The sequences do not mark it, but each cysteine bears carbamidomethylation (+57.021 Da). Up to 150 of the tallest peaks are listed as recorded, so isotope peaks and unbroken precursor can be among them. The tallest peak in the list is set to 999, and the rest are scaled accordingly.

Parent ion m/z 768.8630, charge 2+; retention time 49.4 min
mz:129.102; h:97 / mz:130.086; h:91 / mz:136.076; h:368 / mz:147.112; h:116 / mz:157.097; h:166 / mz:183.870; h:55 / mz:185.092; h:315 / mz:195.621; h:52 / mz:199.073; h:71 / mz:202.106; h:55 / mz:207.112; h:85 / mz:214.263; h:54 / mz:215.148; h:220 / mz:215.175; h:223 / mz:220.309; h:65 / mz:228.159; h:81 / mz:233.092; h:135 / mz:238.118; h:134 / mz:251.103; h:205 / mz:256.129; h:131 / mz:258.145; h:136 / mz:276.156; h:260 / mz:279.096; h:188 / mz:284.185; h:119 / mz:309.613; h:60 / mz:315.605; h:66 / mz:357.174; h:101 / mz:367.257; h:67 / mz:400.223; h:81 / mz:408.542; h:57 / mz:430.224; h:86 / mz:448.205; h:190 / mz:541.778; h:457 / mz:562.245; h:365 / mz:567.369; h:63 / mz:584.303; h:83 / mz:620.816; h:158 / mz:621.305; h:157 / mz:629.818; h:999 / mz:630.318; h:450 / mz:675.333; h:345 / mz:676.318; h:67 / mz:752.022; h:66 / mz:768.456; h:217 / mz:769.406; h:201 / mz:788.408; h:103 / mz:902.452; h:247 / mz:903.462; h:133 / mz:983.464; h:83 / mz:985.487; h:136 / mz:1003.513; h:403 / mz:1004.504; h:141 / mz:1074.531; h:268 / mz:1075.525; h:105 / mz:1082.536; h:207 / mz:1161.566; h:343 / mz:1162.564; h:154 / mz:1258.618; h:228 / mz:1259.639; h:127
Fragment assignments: 147.112: y1 +K | 276.156: y2 +E | 448.205: y4 +GD | 562.245: y5 +N | 675.333: y6 +I | 788.408: y7 +L | 902.452: y8 +N | 1003.513: y9 +T | 1074.531: y10 +A | 1161.566: y11 +S | 1258.618: y12 +P | 629.818: y12 2+ | 279.096: b2 +YD | 129.102: y1-H2O | 130.086: y1-NH3 | 258.145: y2-H2O | 985.487: y9-H2O | 620.816: y12-H2O 2+ | 621.305: y12-NH3 2+ | 251.103: a2 | 157.097: int(PS-CO) | 185.092: int(PS) | 238.118: int(PSA-H2O) | 256.129: int(PSA) | 357.174: int(PSAT) | 584.303: int(PSATNL) | 136.076: imm Y | 630.318: y12 2+ iso1 | 903.462: y8 iso1 | 1162.564: y11 iso1
First choice: YDPSATNLINGDEK
ID confidence: confident
Other candidates: n/a
Mods: none
Precursor error: +0.7 ppm
Matched intensity: 68%
Protein match: Protein virilizer (VIR1, P53185)
Precursor neutral mass: 1535.711 Da
Residues whose order the peaks leave open: Y1-D2, G11-D12

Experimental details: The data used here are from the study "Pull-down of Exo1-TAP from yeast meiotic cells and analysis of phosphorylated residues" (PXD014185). Sampled organism(s): Saccharomyces cerevisiae. Study of how the Cdc5 kinase phosphorylates the nuclease Exo1 during meiotic recombination in budding yeast. TAP-tagged Exo1 was pulled down from synchronous ndt80-deleted meiotic cells after induction of CDC5, and the gel band was analysed to map phosphorylated residues. Sample conditions: strain: VBD2070; material: meiotic cells; genotype: ndt80 deletion, Exo1-TAP, inducible CDC5; treatment: CDC5 induction; time: 8 h 15 min in meiosis (1 h 15 min after CDC5 induction); medium: sporulation medium; extract: Exo1-TAP pull-down, excised gel band. The digest was prepared with trypsin. Measured on Q Exactive HF-X (HCD).